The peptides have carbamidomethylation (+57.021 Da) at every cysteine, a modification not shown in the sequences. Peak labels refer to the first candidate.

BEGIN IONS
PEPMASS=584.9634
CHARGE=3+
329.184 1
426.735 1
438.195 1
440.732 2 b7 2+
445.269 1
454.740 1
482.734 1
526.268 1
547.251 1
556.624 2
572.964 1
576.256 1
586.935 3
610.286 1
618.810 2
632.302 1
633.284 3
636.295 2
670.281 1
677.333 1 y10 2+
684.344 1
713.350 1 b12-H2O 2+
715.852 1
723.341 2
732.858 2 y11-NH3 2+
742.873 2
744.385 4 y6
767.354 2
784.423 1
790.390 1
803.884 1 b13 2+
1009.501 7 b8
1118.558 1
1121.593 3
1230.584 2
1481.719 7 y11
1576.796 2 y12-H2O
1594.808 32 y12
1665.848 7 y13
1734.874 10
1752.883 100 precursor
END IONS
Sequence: SALQHEK(+86.04)EGYTIYK
Certainty: high
Modified residues: hydroxyisobutyrylation on K7
Formula: C79H121N19O26
Error: -2.6 ppm
Share of listed intensity explained: 76%
Backbone bonds with an ion: 7 of 13
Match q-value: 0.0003
Protein match: Clustered mitochondria protein homolog (Cluh, Q5SW19)
Protein positions: 1166-1179
Organism: Mus musculus
Observed mass: 1751.868 Da

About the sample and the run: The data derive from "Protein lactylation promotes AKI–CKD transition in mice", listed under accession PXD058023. The sample was taken from Mus musculus. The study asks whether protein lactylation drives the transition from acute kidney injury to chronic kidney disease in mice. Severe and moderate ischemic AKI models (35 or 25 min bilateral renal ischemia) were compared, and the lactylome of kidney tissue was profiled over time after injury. The sample: material: kidney. Enzyme: trypsin. The instrument in this experiment was timsTOF Pro. Processing: isotope clusters collapsed and converted to charge 1; other peaks left as measured.